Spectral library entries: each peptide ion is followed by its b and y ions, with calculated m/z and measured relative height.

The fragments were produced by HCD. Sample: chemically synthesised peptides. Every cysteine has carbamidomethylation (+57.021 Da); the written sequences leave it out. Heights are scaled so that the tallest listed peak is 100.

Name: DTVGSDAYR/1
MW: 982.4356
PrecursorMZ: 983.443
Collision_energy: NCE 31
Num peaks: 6
175.119 30 y1
409.219 80 y3
524.246 6 y4
646.268 9 b7
767.368 7 y7
868.416 100 y8

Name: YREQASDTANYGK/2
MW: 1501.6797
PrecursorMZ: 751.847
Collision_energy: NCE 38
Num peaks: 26
147.113 33 y1
204.134 100 y2
320.172 11 b2
367.198 67 y3
425.688 4 b7^2
449.214 11 b3
476.212 17 b8^2
481.241 19 y4
511.731 4 b9^2
552.278 8 y5
568.752 2 b10^2
577.273 12 b4
648.310 16 b5
650.284 5 b11^2
653.325 14 y6
735.342 12 b6
768.352 2 y7
850.369 94 b7
855.384 4 y8
926.421 4 y9
951.417 30 b8
1022.454 44 b9
1136.497 92 b10
1183.523 2 y11
1299.560 7 b11
1356.582 10 b12

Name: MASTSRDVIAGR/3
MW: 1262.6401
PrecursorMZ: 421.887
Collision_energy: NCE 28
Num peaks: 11
175.119 2 y1
203.085 8 b2
232.140 2 y2
303.178 4 y3
416.262 2 y4
437.249 3 y8^2
487.773 8 y9^2
515.330 2 y5
531.289 93 y10^2
566.807 100 y11^2
630.357 2 y6

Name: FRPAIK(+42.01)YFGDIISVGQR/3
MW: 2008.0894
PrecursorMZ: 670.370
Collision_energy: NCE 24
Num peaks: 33
175.119 3 y1
303.178 4 y2
304.177 10 b2
330.195 8 y6^2
360.199 29 y3
378.232 34 b6^2
459.267 18 y4
459.763 22 b7^2
472.267 1 b4
533.298 24 b8^2
546.299 100 y5
561.808 7 b9^2
585.351 14 b5
619.322 43 b10^2
627.828 2 y11^2
659.383 88 y6
675.864 24 b11^2
712.880 3 y12^2
732.406 8 b12^2
755.456 27 b6
772.468 17 y7
775.922 6 b13^2
853.467 4 y15^2
853.967 5 b15^2
887.495 13 y8
918.520 32 b7
944.516 52 y9
1065.588 9 b8
1091.584 17 y10
1122.609 2 b9
1237.636 31 b10
1254.648 10 y11
1350.720 14 b11

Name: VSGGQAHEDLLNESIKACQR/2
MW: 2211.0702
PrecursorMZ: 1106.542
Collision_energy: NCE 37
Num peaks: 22
175.119 24 y1
303.178 14 y2
429.209 15 b5
463.208 36 y3
534.245 56 y4
637.305 37 b7
662.340 53 y5
766.348 21 b8
775.424 14 y6
856.923 19 y14^2
862.456 56 y7
881.375 41 b9
991.499 28 y8
994.459 23 b10
1057.008 17 y19^2
1105.542 100 y9
1107.543 69 b11
1218.626 54 y10
1331.710 56 y11
1446.737 64 y12
1575.780 55 y13
1712.839 27 y14

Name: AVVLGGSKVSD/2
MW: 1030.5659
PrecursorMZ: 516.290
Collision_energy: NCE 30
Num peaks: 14
134.045 10 y1
171.113 83 b2
221.077 16 y2
270.181 81 b3
381.703 6 y8^2
383.265 10 b4
431.237 3 y9^2
448.240 4 y4
535.272 5 y5
592.294 12 y6
649.315 100 y7
762.399 65 y8
811.504 7 b9
861.468 25 y9